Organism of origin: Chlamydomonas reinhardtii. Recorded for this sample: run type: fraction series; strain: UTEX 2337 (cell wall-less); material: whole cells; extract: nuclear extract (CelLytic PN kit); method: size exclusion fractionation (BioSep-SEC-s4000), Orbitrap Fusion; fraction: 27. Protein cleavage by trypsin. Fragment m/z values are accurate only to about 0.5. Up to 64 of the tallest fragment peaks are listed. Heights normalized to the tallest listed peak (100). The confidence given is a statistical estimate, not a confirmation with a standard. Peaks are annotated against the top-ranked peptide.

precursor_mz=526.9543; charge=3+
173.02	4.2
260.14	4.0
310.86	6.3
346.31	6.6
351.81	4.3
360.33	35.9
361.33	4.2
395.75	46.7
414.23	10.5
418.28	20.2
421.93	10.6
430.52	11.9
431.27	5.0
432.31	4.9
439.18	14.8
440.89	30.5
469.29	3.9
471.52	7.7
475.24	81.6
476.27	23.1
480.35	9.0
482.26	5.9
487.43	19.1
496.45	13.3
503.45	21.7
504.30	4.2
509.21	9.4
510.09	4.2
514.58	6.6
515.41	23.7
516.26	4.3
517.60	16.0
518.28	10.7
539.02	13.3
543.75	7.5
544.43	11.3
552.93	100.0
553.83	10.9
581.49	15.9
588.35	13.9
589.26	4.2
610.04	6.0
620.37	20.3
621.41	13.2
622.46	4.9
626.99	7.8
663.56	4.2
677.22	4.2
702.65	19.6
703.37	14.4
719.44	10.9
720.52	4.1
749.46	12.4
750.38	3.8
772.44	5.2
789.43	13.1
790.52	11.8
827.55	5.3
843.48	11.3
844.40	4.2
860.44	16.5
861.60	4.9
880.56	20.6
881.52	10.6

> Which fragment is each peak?
310.86 b6²⁺, 360.33 b7²⁺, 418.28 y3, 421.93 y8-H2O²⁺, 430.52 b9-H2O²⁺ or y8²⁺, 439.18 b9²⁺, 475.24 y4, 476.27 y4 iso1, 480.35 y9²⁺, 487.43 b10-H2O²⁺, 496.45 b10²⁺, 552.93 b11²⁺, 581.49 b12²⁺, 588.35 y5, 589.26 y5 iso1, 610.04 b13²⁺, 620.37 b6, 703.37 b14²⁺, 719.44 b7, 720.52 b7 iso1, 789.43 y7, 843.48 y8-NH3, 844.40 y8-NH3 iso1, 860.44 y8, 861.60 y8 iso1

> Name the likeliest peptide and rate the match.
AHALQVVASNLGGWR [0.99]

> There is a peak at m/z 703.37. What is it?
Assignment for m/z 703.37: b14²⁺, i.e. the first 14 residues (AHALQVVASNLGGW), charge 2+.

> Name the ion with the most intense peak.
m/z 552.93 is identified as b11²⁺, representing the first 11 residues (AHALQVVASNL), charge 2+.

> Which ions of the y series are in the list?
y3, y4, y5, y7, y8 and y9.